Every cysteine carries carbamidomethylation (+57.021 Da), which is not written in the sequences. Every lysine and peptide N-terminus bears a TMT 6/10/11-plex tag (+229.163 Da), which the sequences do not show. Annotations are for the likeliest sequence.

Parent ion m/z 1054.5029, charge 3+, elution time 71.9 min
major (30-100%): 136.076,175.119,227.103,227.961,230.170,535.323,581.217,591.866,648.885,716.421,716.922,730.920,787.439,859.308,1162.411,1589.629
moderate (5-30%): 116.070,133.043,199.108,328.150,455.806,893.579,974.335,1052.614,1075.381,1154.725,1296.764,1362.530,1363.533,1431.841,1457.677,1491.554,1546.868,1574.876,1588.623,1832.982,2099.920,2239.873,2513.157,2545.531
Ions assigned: 175.119 -> y_1 +R | 581.217 -> y_4 +MCD | 859.308 -> y_6 +YD | 974.335 -> y_7 +D | 1075.381 -> y_8 +T | 1162.411 -> y_9 +S | 1362.530 -> y_11 +TV | 1588.623 -> y_13 +PE | 535.323 -> b_7 2+ | 591.866 -> b_8 2+ +I | 1296.764 -> b_9 +N | 648.885 -> b_9 2+ | 787.439 -> b_11 2+ +YN | 1052.614 -> b_7-NH3 | 199.108 -> PT internal | 227.103 -> PE internal | 328.150 -> PET internal | 133.043 -> imm(C(cam)) | 136.076 -> imm(Y) | 230.170 -> whole tag | 1363.533 -> y_11 13C
Best candidate: LQRPTIMINYNPETVSTDYDMCDR, 0.99
Modified residues: only the fixed ones
Molecular formula: C131[13C]4H214N35[15N]O45S3
Explained intensity: 60%
Precursor neutral mass: 3160.487 Da

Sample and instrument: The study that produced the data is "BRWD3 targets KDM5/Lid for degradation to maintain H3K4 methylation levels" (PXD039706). In terms of species, the sample is from Drosophila melanogaster. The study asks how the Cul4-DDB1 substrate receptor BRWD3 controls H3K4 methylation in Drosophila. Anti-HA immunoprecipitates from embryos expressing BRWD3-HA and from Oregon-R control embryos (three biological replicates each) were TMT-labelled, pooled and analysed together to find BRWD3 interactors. Sample details: material: embryos; time: 18-24 h after egg laying; extract: anti-HA immunoprecipitation; mixed conditions: BRWD3-HA IP and Oregon-R control IP, 3 replicates each. The protein sample was treated with trypsin for digestion. Instrument = Orbitrap Fusion; fragmentation = HCD.